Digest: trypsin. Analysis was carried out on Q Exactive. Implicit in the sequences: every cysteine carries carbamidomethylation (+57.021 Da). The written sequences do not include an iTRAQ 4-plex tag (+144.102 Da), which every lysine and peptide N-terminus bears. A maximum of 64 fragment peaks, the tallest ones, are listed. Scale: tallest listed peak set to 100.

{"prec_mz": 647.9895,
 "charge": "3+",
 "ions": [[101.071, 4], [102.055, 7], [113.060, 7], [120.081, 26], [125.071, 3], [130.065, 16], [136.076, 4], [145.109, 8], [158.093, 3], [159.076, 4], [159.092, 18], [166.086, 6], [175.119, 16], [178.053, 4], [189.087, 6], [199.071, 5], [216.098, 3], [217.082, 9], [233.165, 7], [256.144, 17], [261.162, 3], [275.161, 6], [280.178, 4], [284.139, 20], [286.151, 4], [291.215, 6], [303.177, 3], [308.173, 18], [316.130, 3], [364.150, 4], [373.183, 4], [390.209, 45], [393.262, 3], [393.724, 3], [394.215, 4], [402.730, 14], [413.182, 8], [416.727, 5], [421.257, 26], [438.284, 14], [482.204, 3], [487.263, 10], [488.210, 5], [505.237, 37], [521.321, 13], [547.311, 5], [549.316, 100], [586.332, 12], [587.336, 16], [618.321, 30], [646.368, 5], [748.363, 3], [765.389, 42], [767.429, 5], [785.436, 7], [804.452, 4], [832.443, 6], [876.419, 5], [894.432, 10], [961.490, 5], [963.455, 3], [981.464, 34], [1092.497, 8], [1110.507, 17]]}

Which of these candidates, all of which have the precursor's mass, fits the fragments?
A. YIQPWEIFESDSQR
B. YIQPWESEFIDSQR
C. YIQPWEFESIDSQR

Selected: B, YIQPWESEFIDSQR.

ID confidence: 99%
Peaks accounted for:
- Imm-Q, 101.071
- Imm-E, 102.055
- Imm-F, 120.081
- Imm-Y, 136.076
- cleaved tag, 145.109
- y1-NH3, 158.093
- Imm-W, 159.092
- y1, 175.119
- int(ES-CO), 189.087
- int(ES-H2O), 199.071
- int(SQ), 216.098
- int(ES), 217.082
- int(FI-CO), 233.165
- int(PW-CO), 256.144
- int(FI), 261.162
- a1, 280.178
- int(PW), 284.139
- y2-NH3, 286.151
- y2, 303.177
- b1, 308.173
- int(WE), 316.130
- int(SEF), 364.150
- y3-NH3, 373.183
- y3, 390.209
- a2, 393.262
- int(PWE), 413.182
- b2, 421.257
- y4-NH3, 488.210
- y4, 505.237
- a3, 521.321
- b3, 549.316
- y5, 618.321
- b4, 646.368
- y6-NH3, 748.363
- y6, 765.389
- a5, 804.452
- b5, 832.443
- y7-H2O, 876.419
- y7, 894.432
- b6, 961.490
- y8-H2O, 963.455
- y8, 981.464
- y9-H2O, 1092.497
- y9, 1110.507